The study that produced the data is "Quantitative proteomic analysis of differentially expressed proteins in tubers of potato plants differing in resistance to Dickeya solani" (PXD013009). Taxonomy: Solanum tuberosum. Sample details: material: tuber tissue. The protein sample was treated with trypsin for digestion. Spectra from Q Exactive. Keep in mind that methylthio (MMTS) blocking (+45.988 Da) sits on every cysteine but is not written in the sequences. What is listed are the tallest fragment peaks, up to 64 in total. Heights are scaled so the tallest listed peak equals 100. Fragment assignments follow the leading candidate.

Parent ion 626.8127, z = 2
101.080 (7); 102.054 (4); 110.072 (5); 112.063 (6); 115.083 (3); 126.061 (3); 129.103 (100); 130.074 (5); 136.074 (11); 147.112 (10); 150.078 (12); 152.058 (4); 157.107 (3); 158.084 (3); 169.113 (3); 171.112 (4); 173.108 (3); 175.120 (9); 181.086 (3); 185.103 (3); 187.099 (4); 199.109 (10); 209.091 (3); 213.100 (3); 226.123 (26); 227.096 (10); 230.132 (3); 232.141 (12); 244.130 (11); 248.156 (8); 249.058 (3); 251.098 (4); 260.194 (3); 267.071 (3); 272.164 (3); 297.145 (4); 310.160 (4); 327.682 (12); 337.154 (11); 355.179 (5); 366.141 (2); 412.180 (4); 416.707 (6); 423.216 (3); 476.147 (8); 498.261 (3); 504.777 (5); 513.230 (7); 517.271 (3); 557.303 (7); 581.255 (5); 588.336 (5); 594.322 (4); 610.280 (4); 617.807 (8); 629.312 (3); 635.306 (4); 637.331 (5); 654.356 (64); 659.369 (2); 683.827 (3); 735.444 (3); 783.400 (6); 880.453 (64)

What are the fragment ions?
880.45 -> y_8 | 654.36 -> y_6 | 232.14 -> y_2 | 327.68 -> y_6²⁺ | 175.12 -> y_1 | 617.81 -> p-H2O²⁺ | 557.30 -> y_5 | 783.40 -> y_7 | 637.33 -> y_6-NH3 | 504.78 -> y_9²⁺ | 581.26 -> b_5-H2O | 102.05 -> a_1 | 157.11 -> y_1-H2O

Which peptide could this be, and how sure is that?
1. EDKPEPPVEGR, probability 99%

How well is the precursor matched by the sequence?
The theoretical m/z is 626.8120, which gives an error of +1.1 ppm.

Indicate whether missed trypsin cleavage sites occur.
Missed sites: 0.